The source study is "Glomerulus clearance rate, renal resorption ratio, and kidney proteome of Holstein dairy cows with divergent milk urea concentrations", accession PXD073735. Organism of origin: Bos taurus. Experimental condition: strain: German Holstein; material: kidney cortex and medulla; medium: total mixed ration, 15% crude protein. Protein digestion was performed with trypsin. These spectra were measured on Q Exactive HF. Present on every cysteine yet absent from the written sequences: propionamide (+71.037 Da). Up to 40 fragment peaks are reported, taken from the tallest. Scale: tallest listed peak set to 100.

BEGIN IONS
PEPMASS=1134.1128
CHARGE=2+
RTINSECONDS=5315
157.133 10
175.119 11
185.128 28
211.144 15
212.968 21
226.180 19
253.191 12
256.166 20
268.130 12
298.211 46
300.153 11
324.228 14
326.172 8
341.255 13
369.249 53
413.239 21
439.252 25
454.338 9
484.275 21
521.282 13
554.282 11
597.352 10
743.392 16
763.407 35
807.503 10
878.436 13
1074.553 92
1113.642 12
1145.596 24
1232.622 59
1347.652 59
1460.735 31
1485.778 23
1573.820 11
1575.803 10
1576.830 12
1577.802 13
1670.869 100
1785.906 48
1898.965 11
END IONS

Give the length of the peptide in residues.
Residues: 21.

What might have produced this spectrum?
LALAIDPLLDSAPVDLEAFQR
Confidence: 0.99

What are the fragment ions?
157.133  a2
175.119  y1
185.128  b2
211.144  int PL
256.166  int ALA
298.211  b3
300.153  int AID
324.228  int PLL
326.172  int IDP
341.255  a4
369.249  b4
413.239  int LAID
439.252  int IDPL
521.282  y4
554.282  int PVDLE
597.352  b6
763.407  y6
807.503  b8
878.436  y7
1074.553  y9
1145.596  y10
1232.622  y11
1347.652  y12
1460.735  y13
1573.820  y14
1670.869  y15
1785.906  y16
1898.965  y17

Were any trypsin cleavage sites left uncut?
Missed sites: 0.